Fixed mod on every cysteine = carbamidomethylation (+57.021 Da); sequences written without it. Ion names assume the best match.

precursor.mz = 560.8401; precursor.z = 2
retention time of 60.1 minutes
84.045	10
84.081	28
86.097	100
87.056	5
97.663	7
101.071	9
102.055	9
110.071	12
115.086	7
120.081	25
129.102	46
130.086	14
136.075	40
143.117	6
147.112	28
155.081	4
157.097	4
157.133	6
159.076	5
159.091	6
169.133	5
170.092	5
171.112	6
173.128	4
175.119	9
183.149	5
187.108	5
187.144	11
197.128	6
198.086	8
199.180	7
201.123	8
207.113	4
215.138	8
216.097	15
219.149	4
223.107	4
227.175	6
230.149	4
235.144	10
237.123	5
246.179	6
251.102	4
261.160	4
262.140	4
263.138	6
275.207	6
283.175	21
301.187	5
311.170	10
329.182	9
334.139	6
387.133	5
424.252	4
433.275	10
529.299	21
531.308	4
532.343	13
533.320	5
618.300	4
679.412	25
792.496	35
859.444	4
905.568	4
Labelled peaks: 147.11 is y1+ +K; 275.21 is y2+ +K; 433.28 is y4+ +GT; 532.34 is y5+ +V; 679.41 is y6+ +F; 792.50 is y7+ +L; 216.10 is b3+ +GGT; 329.18 is b4+ +I; 129.10 is y1-H2O+; 130.09 is y1-NH3+; 198.09 is b3-H2O+; 311.17 is b4-H2O+; 424.25 is b5-H2O+; 87.06 is a2+; 301.19 is a4+; 157.10 is internal VG; 159.08 is internal GT; 187.14 is internal TI-CO; 197.13 is internal TI-H2O; 199.18 is internal IL-CO; 215.14 is internal TI; 227.18 is internal IL; 230.15 is internal TK; 261.16 is internal LF; 84.08 is imm K-NH3; 86.10 is imm L/I; 120.08 is imm F
Rank 1: GGTILFVGTKK, 0.99
Formula: C52H89N13O14 | Mass error: +0.4 ppm | Intensity explained: 61% | Bond coverage: 7 of 10 | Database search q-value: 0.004

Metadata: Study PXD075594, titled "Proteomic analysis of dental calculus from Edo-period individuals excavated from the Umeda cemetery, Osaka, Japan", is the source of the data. The digestion used trypsin. The measurements used Q Exactive Plus as the mass spectrometer and HCD for fragmentation.